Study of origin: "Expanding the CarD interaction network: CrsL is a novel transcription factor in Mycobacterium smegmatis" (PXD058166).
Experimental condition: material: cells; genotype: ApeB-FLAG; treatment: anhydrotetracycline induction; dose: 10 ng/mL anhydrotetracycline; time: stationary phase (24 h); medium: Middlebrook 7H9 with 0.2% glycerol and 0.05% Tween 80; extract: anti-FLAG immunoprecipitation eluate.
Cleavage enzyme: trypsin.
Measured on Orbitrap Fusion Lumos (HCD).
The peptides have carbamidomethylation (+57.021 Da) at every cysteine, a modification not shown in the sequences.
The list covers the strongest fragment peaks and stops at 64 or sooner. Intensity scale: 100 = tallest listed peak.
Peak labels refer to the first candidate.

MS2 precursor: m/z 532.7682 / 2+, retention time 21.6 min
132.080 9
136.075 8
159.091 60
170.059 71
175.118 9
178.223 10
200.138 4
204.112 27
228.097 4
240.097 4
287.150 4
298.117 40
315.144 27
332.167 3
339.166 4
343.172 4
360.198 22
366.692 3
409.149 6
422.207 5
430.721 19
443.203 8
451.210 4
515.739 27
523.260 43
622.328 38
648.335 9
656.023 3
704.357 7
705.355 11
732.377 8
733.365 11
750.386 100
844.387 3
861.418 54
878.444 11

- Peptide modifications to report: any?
  No, there is none to report.

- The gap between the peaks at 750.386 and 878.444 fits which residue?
  Gap of 128.058 observed, consistent with residue mass 128.059 for glutamine (Q).

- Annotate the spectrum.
  136.075 Imm-Y | 159.091 Imm-W | 175.118 y1 | 287.150 a2 | 298.117 b2-NH3 | 315.144 b2 | 343.172 y3-NH3 | 360.198 y3 | 443.203 b3 | 523.260 y4 | 622.328 y5 | 733.365 y6-NH3 | 750.386 y6 | 861.418 y7-NH3 | 878.444 y7

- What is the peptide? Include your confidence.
  WQQVYGQR (confidence 0.99)

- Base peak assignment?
  m/z 750.386 corresponds to y6, i.e. the last 6 residues (QVYGQR), charge 1+.

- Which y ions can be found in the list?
  y1, y3, y4, y5, y6 and y7.